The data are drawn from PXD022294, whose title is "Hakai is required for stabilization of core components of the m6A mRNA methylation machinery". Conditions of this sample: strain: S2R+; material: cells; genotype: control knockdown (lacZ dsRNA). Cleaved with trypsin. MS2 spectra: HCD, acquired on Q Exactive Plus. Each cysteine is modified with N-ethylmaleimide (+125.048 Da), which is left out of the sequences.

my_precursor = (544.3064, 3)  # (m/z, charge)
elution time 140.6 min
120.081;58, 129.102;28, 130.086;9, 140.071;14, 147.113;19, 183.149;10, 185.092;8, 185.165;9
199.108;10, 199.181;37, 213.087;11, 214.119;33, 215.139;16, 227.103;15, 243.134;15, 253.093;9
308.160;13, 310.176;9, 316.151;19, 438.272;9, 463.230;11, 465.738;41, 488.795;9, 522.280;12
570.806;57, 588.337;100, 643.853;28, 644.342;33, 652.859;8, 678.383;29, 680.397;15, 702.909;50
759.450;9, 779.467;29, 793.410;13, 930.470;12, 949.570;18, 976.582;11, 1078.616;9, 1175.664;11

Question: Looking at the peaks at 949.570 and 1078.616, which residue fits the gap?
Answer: With a residue mass of 129.043, glutamate (E) matches the gap of 129.046.

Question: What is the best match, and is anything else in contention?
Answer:
- GGVLEPEGIVEIKYK (very strong)

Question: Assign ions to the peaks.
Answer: 129.102 is y1-H2O, 130.086 is y1-NH3, 147.113 is y1, 214.119 is b3, 310.176 is y2, 438.272 is y3, 588.337 is y10^2, 643.853 is y11-H2O^2, 644.342 is y11-NH3^2, 652.859 is y11^2, 680.397 is y5, 779.467 is y6, 949.570 is y8, 1078.616 is y9, 1175.664 is y10

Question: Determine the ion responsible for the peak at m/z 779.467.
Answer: That peak, m/z 779.467, is y6: the last 6 residues (VEIKYK), charge 1+.

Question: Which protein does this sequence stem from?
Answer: Acetyl-CoA carboxylase, isoform A (Acc, A1Z784), residues 2246 to 2260.

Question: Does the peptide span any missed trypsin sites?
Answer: 1 missed, following K13.

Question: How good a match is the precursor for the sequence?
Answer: theoretical_mz=544.3065; error=-0.2 ppm.